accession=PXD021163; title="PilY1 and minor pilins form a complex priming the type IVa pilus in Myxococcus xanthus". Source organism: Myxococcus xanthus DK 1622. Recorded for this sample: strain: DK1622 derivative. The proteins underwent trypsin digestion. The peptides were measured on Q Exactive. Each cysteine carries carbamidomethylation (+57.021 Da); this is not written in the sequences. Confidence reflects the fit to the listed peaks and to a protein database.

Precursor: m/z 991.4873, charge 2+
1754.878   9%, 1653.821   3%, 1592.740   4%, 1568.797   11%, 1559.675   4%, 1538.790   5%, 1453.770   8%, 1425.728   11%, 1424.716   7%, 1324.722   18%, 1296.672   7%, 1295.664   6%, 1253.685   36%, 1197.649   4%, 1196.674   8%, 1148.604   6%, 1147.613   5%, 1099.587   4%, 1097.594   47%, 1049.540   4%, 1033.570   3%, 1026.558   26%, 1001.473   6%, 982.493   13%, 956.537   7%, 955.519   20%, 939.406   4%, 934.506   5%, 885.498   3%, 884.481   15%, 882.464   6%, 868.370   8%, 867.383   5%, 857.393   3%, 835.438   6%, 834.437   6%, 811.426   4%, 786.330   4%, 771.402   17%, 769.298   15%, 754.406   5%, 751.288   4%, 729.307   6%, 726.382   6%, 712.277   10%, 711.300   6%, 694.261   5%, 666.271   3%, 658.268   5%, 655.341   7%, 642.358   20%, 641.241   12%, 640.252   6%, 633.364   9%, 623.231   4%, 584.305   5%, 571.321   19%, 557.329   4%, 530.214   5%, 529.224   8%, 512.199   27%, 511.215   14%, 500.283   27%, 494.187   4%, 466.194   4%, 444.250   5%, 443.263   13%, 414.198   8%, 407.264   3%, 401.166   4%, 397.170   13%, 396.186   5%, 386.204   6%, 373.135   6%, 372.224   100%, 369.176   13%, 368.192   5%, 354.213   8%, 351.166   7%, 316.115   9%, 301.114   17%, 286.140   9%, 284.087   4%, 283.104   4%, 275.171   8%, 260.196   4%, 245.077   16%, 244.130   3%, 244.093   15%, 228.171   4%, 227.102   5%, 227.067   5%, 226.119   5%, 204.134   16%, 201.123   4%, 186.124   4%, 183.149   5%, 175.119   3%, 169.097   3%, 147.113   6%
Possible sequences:
* QDGLDEAGVAAALEAAGAPAGK - fairly high
PTMs: none | Mass error: -7.7 ppm | Cleavages seen: 20 of 21 | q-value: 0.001 | Source protein: ATP-dependent helicase, DEAD/DEAH-box family (dedA, Q1D015) | Location: 743-764 | Protein's organism: Myxococcus xanthus | Precursor neutral mass: 1980.960 Da
Fragment annotation: y1 147.113, AP internal 169.097, y2-H2O 186.124, y2 204.134, GAP internal 226.119, b2-NH3 227.067, b2 244.093, DE internal 245.077, y3 275.171, b3-H2O 283.104, b3-NH3 284.087, DGL internal 286.140, b3 301.114, DEA internal 316.115, y4-H2O 354.213, y4 372.224, DEAG internal 373.135, a4 386.204, b4-H2O 396.186, b4-NH3 397.170, DGLD internal 401.166, b4 414.198, y5 443.263, y6 500.283, b5-H2O 511.215, b5-NH3 512.199, b5 529.224, y7 571.321, b6-H2O 640.252, b6-NH3 641.241, y8 642.358, b6 658.268, b7-H2O 711.300, b7-NH3 712.277, b7 729.307, b8-NH3 769.298, y9 771.402, b8 786.330, b9-H2O 867.383, b9-NH3 868.370, y10 884.481, b10-NH3 939.406, y11 955.519, parent-H2O++ 982.493, y12 1026.558, y13 1097.594, y14 1196.674, y15 1253.685, y16 1324.722, y17 1453.770, y18 1568.797, b18-H2O 1592.740